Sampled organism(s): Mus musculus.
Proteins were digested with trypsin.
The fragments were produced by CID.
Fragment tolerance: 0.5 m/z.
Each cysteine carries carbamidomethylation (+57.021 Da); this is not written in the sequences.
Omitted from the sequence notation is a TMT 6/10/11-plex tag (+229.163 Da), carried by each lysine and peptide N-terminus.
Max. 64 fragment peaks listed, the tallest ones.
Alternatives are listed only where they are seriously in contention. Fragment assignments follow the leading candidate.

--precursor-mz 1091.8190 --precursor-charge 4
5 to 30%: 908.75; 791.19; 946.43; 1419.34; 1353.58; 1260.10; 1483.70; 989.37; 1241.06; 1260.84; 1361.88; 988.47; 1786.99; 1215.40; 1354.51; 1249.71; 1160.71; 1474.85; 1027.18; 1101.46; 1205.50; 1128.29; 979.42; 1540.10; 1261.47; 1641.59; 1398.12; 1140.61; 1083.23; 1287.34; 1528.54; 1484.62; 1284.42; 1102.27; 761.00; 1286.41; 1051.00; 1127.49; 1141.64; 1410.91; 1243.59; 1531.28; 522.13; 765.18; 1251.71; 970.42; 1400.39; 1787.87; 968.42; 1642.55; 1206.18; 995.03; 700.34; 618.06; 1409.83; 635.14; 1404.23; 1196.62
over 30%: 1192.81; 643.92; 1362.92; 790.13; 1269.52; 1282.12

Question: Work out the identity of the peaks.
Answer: 643.92 is b10(2+), 790.13 is b5, 1269.52 is y22(2+), 1282.12 is b32(3+), 791.19 is b5 13C, 946.43 is y24(3+), 1260.10 is y22-H2O(2+), 1483.70 is y25(2+), 989.37 is y25(3+), 1241.06 is y21(2+), 1361.88 is y11, 988.47 is b7, 1215.40 is b9, 1249.71 is y33(3+), 1474.85 is y12, 1027.18 is y26(3+), 1101.46 is b8, 1205.50 is y20(2+), 1540.10 is y26(2+), 1140.61 is y19(2+), 1102.27 is b8 13C, 761.00 is y19(3+), 522.13 is y4, 970.42 is b7-H2O, 995.03 is y17(2+), 1409.83 is y24-H2O(2+)

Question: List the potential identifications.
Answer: FQLGDPTLNALEIWGAEYQESNALLLRPSDRDFLSR, near certain

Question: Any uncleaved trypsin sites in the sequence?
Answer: Total missed: 1 (after R31).

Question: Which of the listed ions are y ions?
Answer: y4, y11, y12, y17, y19, y20, y21, y22, y24, y25, y26 and y33.